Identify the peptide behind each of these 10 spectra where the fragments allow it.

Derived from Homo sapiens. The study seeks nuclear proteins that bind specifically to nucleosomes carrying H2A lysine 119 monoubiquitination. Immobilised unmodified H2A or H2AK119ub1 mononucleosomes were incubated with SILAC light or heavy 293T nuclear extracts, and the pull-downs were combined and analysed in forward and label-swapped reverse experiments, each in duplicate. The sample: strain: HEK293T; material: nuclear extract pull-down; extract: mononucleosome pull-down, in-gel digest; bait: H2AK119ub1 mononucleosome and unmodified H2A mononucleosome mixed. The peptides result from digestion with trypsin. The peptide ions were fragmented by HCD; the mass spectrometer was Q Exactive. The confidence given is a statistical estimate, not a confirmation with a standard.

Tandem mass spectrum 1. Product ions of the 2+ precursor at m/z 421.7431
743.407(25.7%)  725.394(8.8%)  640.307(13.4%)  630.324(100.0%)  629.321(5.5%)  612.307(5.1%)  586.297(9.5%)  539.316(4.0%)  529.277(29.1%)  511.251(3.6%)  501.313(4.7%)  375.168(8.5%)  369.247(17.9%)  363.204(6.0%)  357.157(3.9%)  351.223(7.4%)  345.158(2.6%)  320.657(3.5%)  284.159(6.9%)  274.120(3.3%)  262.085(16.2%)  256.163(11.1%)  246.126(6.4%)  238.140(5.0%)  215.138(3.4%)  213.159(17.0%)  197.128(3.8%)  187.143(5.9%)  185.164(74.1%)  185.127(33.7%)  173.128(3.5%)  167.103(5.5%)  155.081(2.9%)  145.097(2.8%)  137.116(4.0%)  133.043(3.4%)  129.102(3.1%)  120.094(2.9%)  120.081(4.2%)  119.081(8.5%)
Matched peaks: 185.127 is y1 +R[+10.0083], 256.163 is y2 +A, 369.247 is y3 +L, 529.277 is y4 +C[+57.0215], 630.324 is y5 +T, 743.407 is y6 +L, 213.159 is b2 +VL, 725.394 is y6-18, 363.204 is y6-18^2, 185.164 is a2, 187.143 is LT-28 internal, 197.128 is LT-18 internal, 215.138 is LT internal, 246.126 is C[+57.0215]L-28 internal, 262.085 is TC[+57.0215] internal, 274.120 is C[+57.0215]L internal, 345.158 is C[+57.0215]LA internal, 357.157 is LTC[+57.0215]-18 internal, 375.168 is LTC[+57.0215] internal, 133.043 is C(cam) immonium
Top candidate: VLTC[+57.0215]LAR[+10.0083]
Confidence in the match: very strong
Modifications: carbamidomethylation on C4 and a heavy SILAC label on R7 | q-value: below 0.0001 | Residues whose order the peaks leave open: none

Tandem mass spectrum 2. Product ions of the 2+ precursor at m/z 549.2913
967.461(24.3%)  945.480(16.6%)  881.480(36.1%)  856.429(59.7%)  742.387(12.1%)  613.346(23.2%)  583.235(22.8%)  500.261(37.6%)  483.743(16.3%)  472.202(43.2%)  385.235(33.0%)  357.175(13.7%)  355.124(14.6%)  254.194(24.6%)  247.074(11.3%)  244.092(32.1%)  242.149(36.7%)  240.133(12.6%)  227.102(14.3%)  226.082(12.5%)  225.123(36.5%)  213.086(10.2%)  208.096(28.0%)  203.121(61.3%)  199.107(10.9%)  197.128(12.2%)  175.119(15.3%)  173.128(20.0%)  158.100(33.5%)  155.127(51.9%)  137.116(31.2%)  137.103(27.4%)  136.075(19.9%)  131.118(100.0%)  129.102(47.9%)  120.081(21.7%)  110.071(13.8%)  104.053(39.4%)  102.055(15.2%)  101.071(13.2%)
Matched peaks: 155.127 is y1 +K[+8.0142], 254.194 is y2 +V, 385.235 is y3 +M, 500.261 is y4 +D, 613.346 is y5 +L, 742.387 is y6 +E, 856.429 is y7 +N, 242.149 is b2 +LQ, 137.116 is y1-18, 967.461 is y8-17, 483.743 is y8-18^2, 225.123 is b2-17, 357.175 is NEL internal, 472.202 is NELD internal, 101.071 is Q immonium, 102.055 is E immonium, 104.053 is M immonium
Top candidate: LQNELDMVK[+8.0142]
Confidence in the match: very strong
Modifications: a heavy SILAC label on K9 | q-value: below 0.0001 | Residues whose order the peaks leave open: L1-Q2

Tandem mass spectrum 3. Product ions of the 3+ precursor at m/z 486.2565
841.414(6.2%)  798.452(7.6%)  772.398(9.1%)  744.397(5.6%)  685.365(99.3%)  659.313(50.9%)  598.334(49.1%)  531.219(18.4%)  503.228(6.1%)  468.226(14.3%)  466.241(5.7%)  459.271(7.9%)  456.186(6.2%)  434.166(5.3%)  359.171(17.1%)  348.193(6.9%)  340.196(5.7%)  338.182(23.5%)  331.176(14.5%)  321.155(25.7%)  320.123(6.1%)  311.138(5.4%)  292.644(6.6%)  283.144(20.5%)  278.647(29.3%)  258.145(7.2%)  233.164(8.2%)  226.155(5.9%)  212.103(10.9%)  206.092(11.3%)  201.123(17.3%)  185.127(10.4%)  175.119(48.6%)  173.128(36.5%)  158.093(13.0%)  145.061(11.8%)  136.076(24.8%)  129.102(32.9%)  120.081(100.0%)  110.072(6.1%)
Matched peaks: 175.119 is y1 +R, 338.182 is y2 +Y, 598.334 is y4 +LF, 685.365 is y5 +S, 798.452 is y6 +I, 226.155 is b2 +KP, 340.196 is b4 +GG, 659.313 is b6 +FD[+57.0215], 772.398 is b7 +I, 158.093 is y1-17, 321.155 is y2-17, 468.226 is y3-17, 841.414 is b8-18, 173.128 is IS-28 internal, 201.123 is IS internal, 212.103 is PGG internal, 283.144 is FY-28 internal, 311.138 is FY internal, 320.123 is FD[+57.0215] internal, 348.193 is SLF internal, 359.171 is PGGF internal, 434.166 is GGFD[+57.0215] internal, 531.219 is PGGFD[+57.0215] internal, 120.081 is F immonium, 136.076 is Y immonium
Top candidate: KPGGFD[+57.0215]ISLFYR
Confidence in the match: moderate

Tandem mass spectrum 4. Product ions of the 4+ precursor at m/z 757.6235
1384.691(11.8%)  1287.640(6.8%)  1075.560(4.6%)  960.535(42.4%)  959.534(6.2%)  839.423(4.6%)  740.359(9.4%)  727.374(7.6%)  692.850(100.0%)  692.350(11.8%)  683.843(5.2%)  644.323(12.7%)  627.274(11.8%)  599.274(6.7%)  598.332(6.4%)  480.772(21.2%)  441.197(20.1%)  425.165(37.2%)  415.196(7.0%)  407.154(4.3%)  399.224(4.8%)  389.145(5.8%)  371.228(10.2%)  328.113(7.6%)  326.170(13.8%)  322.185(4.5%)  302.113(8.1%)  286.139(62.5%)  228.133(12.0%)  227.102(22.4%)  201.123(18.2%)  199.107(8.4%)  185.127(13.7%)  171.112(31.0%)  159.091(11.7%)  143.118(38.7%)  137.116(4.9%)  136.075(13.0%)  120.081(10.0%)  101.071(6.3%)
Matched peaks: 185.127 is y1 +R[+10.0083], 322.185 is y2 +H, 598.332 is y4 +YI, 727.374 is y5 +E, 960.535 is y7 +PK[+8.0142], 480.772 is y7^2, 1075.560 is y8 +D, 1287.640 is y10 +PD, 644.323 is y10^2, 1384.691 is y11 +P, 692.850 is y11^2, 171.112 is b2 +GL, 286.139 is b3 +D, 399.224 is b4 +I, 683.843 is y11-18^2, 143.118 is a2, 371.228 is a4, 199.107 is PE-28 internal, 227.102 is PE internal, 228.133 is VQ internal, 302.113 is DW internal, 326.170 is DIP internal, 328.113 is PDD internal, 407.154 is QYD internal, 415.196 is DWI internal, 425.165 is DPPD internal, 441.197 is PEVD internal, 627.274 is PEVDW internal, 740.359 is PEVDWI internal, 101.071 is Q immonium, 136.075 is Y immonium, 159.091 is W immonium
Top candidate: GLDIPEVDWIVQYDPPDDPK[+8.0142]EYIHR[+10.0083]
Confidence in the match: very strong
Modifications: a heavy SILAC label on K20 and a heavy SILAC label on R25 | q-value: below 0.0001 | Residues whose order the peaks leave open: G1-L2, P5-D14, P16-D17, P19-K20, Y22-I23

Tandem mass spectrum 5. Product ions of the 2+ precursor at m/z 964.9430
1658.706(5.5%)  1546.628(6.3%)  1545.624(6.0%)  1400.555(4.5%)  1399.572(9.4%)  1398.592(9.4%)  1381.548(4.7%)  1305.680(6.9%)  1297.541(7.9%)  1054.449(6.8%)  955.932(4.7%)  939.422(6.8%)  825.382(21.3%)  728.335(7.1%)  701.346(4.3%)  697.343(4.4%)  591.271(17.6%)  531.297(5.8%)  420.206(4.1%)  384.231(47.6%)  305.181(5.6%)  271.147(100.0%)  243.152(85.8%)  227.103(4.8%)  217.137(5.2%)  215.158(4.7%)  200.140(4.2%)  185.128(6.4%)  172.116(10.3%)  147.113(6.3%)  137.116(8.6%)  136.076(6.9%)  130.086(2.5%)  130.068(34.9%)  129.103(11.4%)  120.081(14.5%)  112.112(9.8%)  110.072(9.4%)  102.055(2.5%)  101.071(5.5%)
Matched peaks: 147.113 is y1 +K, 305.181 is y3 +SA, 420.206 is y4 +D, 591.271 is y6 +GN, 728.335 is y7 +H, 825.382 is y8 +P, 939.422 is y9 +N, 1054.449 is y10 +D, 1297.541 is y12 +NE, 1398.592 is y13 +T, 271.147 is b2 +[+26.0157]-IM, 384.231 is b3 +L, 531.297 is b4 +F, 129.103 is y1-18, 130.086 is y1-17, 200.140 is y2-18, 1381.548 is y13-17, 112.112 is a1, 243.152 is a2, 955.932 is parent-18^2, 102.055 is E immonium, 110.072 is H immonium, 120.081 is F immonium
Top candidate: [+26.0157]-IMLFTNEDNPHGNDSAK
Confidence in the match: strong
Modifications: an acetaldehyde adduct on the N-terminus | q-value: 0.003 | Residues whose order the peaks leave open: I1-M2, N6-E7, G12-N13, S15-A16

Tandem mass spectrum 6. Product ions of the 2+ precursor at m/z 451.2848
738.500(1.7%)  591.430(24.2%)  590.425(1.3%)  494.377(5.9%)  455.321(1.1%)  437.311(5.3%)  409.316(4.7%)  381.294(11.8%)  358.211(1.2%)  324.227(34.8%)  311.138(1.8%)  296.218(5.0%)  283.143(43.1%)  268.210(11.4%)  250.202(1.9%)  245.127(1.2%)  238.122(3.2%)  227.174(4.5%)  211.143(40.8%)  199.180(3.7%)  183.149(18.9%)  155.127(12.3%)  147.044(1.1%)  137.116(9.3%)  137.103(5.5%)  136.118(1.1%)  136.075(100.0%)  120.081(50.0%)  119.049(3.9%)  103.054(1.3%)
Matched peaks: 155.127 is y1 +K[+8.0142], 268.210 is y2 +L, 381.294 is y3 +L, 494.377 is y4 +L, 591.430 is y5 +P, 296.218 is y5^2, 738.500 is y6 +F, 311.138 is b2 +YF, 137.116 is y1-18, 250.202 is y2-18, 283.143 is a2, 183.149 is PL-28 internal, 199.180 is LL-28 internal, 211.143 is PL internal, 227.174 is LL internal, 245.127 is FP internal, 324.227 is PLL internal, 358.211 is FPL internal, 437.311 is PLLL internal, 120.081 is F immonium, 136.075 is Y immonium
Top candidate: YFPLLLK[+8.0142]
Confidence in the match: very strong
Modifications: a heavy SILAC label on K7 | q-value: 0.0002 | Residues whose order the peaks leave open: none

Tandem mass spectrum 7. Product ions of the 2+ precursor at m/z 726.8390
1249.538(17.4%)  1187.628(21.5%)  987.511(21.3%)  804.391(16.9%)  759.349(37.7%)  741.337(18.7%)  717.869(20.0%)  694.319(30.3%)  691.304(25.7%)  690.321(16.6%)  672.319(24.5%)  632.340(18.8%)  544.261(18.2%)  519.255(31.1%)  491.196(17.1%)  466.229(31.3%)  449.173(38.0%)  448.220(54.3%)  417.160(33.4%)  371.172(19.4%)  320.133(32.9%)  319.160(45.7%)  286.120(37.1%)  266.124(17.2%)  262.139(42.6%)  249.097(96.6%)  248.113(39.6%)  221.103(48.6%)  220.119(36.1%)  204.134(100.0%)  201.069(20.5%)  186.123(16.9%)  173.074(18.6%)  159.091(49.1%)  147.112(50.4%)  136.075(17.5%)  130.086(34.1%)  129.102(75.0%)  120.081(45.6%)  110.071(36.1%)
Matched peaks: 147.112 is y1 +K, 204.134 is y2 +G, 319.160 is y3 +D, 466.229 is y4 +F, 694.319 is y6 +PM, 759.349 is b7, 1249.538 is b11, 129.102 is y1-18, 130.086 is y1-17, 186.123 is y2-18, 448.220 is y4-18, 544.261 is b5-18, 672.319 is b6-18, 741.337 is b7-18, 491.196 is PMFD internal, 120.081 is F immonium
Top candidate: MAIM[+15.9949]VQS[-18.0106]PMFDGK
Confidence in the match: weak
Next best: M[+15.9949]AIMVQS[-18.0106]PMFDGK [very weak]
Same sequence; the site is what is uncertain.

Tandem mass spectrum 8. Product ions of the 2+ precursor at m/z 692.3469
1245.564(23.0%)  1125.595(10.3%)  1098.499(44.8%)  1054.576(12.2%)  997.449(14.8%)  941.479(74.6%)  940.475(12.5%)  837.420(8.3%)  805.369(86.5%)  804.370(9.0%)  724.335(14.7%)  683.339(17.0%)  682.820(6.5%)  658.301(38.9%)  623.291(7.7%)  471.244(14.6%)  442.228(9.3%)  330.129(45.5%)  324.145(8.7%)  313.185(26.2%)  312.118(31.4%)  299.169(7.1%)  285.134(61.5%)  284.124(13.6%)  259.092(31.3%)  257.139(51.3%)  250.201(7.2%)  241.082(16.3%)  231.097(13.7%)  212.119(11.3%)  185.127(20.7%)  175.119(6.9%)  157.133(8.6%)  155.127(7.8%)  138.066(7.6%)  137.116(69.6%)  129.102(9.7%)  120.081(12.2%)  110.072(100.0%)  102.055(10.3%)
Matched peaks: 185.127 is y1 +R[+10.0083], 313.185 is y2 +Q, 442.228 is y3 +E, 658.301 is y5 +SE, 805.369 is y6 +F, 941.479 is y7 +K[+8.0142], 471.244 is y7^2, 1125.595 is y9 +AI, 259.092 is b2 +EE, 330.129 is b3 +A, 241.082 is b2-18, 312.118 is b3-18, 102.055 is a1, 231.097 is a2, 683.339 is parent-18^2, 250.201 is IK[+8.0142] internal, 120.081 is F immonium
Top candidate: EEAIK[+8.0142]FSEEQR[+10.0083]
Confidence in the match: very strong
Modifications: a heavy SILAC label on K5 and a heavy SILAC label on R11 | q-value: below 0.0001 | Residues whose order the peaks leave open: S7-E8

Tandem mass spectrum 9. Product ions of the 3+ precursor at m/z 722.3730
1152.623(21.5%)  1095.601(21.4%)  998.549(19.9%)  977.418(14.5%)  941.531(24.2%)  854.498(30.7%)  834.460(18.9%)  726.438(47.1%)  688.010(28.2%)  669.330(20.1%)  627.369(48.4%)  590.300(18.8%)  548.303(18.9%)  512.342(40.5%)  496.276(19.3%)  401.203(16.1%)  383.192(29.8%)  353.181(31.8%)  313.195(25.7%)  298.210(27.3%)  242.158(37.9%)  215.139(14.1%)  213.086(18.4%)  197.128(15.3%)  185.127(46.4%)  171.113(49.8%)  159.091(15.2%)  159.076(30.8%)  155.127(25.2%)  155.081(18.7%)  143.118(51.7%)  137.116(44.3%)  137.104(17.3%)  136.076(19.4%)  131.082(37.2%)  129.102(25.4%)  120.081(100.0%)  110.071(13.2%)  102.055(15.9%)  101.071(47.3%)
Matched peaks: 185.127 is y1 +R[+10.0083], 298.210 is y2 +L, 512.342 is y4 +TL, 627.369 is y5 +D, 726.438 is y6 +V, 854.498 is y7 +Q, 941.531 is y8 +S, 998.549 is y9 +G, 1095.601 is y10 +P, 548.303 is y10^2, 1152.623 is y11 +G, 171.113 is b2 +AV, 401.203 is b4 +ET, 383.192 is b4-18, 496.276 is b5-18, 143.118 is a2, 155.081 is GP internal, 197.128 is TL-18 internal, 215.139 is TL internal, 101.071 is Q immonium, 102.055 is E immonium
Top candidate: AVETLQAGQDGPGSQVDTLLR[+10.0083]
Confidence in the match: very strong
Modifications: a heavy SILAC label on R21 | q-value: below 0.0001 | Residues whose order the peaks leave open: A1-V2, E3-T4, L5-D10, T18-L19

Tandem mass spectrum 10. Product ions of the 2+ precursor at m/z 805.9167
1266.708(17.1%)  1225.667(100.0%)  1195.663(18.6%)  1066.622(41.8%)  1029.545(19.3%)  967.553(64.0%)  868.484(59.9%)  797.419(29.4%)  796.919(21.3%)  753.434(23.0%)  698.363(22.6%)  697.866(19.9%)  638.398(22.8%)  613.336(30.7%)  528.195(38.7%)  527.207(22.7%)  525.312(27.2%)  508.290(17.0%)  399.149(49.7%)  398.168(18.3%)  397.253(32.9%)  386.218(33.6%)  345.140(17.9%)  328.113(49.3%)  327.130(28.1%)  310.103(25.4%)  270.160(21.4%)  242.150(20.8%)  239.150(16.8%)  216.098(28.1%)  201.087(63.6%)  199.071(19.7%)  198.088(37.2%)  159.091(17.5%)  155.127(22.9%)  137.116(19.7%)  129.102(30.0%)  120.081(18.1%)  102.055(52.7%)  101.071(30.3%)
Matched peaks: 155.127 is y1 +K[+8.0142], 397.253 is y3 +LE, 525.312 is y4 +Q, 638.398 is y5 +I, 868.484 is y7 +TE, 967.553 is y8 +V, 1066.622 is y9 +V, 1195.663 is y10 +E, 1266.708 is y11 +A, 216.098 is b2 +QS, 345.140 is b3 +E, 137.116 is y1-18, 508.290 is y4-17, 198.088 is b2-18, 199.071 is b2-17, 327.130 is b3-18, 328.113 is b3-17, 398.168 is b4-18, 399.149 is b4-17, 527.207 is b5-18, 528.195 is b5-17, 101.071 is a1, 796.919 is parent-18^2, 201.087 is EA internal, 242.150 is IQ internal, 102.055 is E immonium, 797.419 is parent-18^2 M+1
Top candidate: QSEAEVVTEIQLEK[+8.0142]
Confidence in the match: strong
Modifications: a heavy SILAC label on K14 | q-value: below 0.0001 | Residues whose order the peaks leave open: Q1-S2, T8-E9, L12-E13